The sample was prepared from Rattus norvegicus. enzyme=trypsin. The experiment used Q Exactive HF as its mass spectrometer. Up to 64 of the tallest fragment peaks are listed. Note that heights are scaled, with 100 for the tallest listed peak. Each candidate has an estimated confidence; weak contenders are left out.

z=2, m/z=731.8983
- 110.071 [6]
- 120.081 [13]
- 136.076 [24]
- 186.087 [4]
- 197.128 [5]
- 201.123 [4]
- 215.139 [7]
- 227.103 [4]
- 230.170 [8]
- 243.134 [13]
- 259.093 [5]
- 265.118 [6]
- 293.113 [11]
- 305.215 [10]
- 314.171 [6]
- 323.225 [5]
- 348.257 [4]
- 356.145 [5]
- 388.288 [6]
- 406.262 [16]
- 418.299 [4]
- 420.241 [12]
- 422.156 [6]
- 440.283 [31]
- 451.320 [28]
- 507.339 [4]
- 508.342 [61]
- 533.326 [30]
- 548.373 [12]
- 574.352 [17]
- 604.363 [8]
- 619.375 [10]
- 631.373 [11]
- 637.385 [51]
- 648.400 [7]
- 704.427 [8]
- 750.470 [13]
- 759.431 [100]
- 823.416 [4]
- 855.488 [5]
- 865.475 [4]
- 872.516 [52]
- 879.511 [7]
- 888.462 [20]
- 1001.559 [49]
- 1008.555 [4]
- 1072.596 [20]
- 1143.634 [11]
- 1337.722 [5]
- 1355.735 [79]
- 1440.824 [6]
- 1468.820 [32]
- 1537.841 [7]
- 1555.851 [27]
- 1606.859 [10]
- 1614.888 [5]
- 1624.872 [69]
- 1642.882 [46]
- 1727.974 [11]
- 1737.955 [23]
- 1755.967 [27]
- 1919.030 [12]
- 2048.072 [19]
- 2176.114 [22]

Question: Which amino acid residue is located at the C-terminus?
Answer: Methionine [M].

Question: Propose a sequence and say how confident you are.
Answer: (tmtpro)-TPAGQLEAALGM - secure

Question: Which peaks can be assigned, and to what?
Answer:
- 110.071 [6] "unassigned"
- 120.081 [13] "unassigned"
- 136.076 [24] "unassigned"
- 186.087 [4] "unassigned"
- 197.128 [5] "unassigned"
- 201.123 [4] "unassigned"
- 215.139 [7] "unassigned"
- 227.103 [4] "unassigned"
- 230.170 [8] "unassigned"
- 243.134 [13] "unassigned"
- 259.093 [5] "unassigned"
- 265.118 [6] "unassigned"
- 293.113 [11] "unassigned"
- 305.215 [10] "tag ion"
- 314.171 [6] "internal LEA"
- 323.225 [5] "unassigned"
- 348.257 [4] "unassigned"
- 356.145 [5] "unassigned"
- 388.288 [6] "unassigned"
- 406.262 [16] "b1"
- 418.299 [4] "unassigned"
- 420.241 [12] "unassigned"
- 422.156 [6] "unassigned"
- 440.283 [31] "unassigned"
- 451.320 [28] "unassigned"
- 507.339 [4] "unassigned"
- 508.342 [61] "unassigned"
- 533.326 [30] "unassigned"
- 548.373 [12] "unassigned"
- 574.352 [17] "b3"
- 604.363 [8] "unassigned"
- 619.375 [10] "unassigned"
- 631.373 [11] "b4"
- 637.385 [51] "unassigned"
- 648.400 [7] "unassigned"
- 704.427 [8] "unassigned"
- 750.470 [13] "unassigned"
- 759.431 [100] "b5"
- 823.416 [4] "unassigned"
- 855.488 [5] "b6-NH3"
- 865.475 [4] "unassigned"
- 872.516 [52] "b6"
- 879.511 [7] "unassigned"
- 888.462 [20] "unassigned"
- 1001.559 [49] "b7"
- 1008.555 [4] "unassigned"
- 1072.596 [20] "b8"
- 1143.634 [11] "b9"
- 1337.722 [5] "unassigned"
- 1355.735 [79] "unassigned"
- 1440.824 [6] "unassigned"
- 1468.820 [32] "unassigned"
- 1537.841 [7] "unassigned"
- 1555.851 [27] "unassigned"
- 1606.859 [10] "unassigned"
- 1614.888 [5] "unassigned"
- 1624.872 [69] "unassigned"
- 1642.882 [46] "unassigned"
- 1727.974 [11] "unassigned"
- 1737.955 [23] "unassigned"
- 1755.967 [27] "unassigned"
- 1919.030 [12] "unassigned"
- 2048.072 [19] "unassigned"
- 2176.114 [22] "unassigned"

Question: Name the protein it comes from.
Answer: Exopolyphosphatase PRUNE1 (Prune1, Q6AYG3), residues 368 to 379.

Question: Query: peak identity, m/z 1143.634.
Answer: The ion observed at m/z 1143.634 is b9. It represents the first 9 residues (TPAGQLEAA), charge 1+.

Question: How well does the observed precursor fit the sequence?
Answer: The expected m/z is 731.8984, making the error -0.1 ppm.